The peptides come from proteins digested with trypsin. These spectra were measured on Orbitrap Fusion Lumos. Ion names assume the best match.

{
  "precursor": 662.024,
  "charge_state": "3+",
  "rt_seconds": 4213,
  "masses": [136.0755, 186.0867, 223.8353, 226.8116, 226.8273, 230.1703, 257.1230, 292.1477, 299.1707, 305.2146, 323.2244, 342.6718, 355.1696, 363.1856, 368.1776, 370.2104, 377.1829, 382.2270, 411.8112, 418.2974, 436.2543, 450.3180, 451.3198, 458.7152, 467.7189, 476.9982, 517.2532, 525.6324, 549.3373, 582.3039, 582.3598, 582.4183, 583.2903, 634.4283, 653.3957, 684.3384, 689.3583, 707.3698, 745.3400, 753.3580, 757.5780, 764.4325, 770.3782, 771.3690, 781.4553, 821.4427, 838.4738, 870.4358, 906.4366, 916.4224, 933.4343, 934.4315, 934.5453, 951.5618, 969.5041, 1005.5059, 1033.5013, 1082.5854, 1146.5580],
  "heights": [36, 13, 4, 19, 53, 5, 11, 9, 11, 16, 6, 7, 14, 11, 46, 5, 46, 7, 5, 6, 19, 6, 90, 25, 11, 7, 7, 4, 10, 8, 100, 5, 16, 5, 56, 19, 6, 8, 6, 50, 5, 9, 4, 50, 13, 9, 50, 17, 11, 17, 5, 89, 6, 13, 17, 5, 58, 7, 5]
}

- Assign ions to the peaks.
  [(451.3198, "y1+"), (582.3598, "y2+"), (653.3957, "y3+"), (781.4553, "y4+"), (838.4738, "y5+"), (951.5618, "y6+"), (436.2543, "b1+"), (583.2903, "b2+"), (684.3384, "b3+"), (771.3690, "b4+"), (934.4315, "b5+"), (1033.5013, "b6+"), (764.4325, "y4-NH3+"), (821.4427, "y5-NH3+"), (707.3698, "b4-CH4SO+"), (753.3580, "b4-H2O+"), (870.4358, "b5-CH4SO+"), (916.4224, "b5-H2O+"), (969.5041, "b6-CH4SO+"), (1082.5854, "b7-CH4SO+"), (906.4366, "a5+"), (1005.5059, "a6+"), (186.0867, "int(GQ)"), (257.1230, "int(GQA)"), (299.1707, "int(IGQ)"), (370.2104, "int(IGQA)"), (136.0755, "imm(Y)"), (305.2146, "tag ion")]

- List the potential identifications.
  (tmtpro)-MM(ox)TSYVIGQAMK(tmtpro) (prob. 98%)

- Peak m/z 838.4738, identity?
  The peak at m/z 838.4738 belongs to y5+, i.e. the last 5 residues (GQAMK), charge 1+.

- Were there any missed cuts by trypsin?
  None were missed.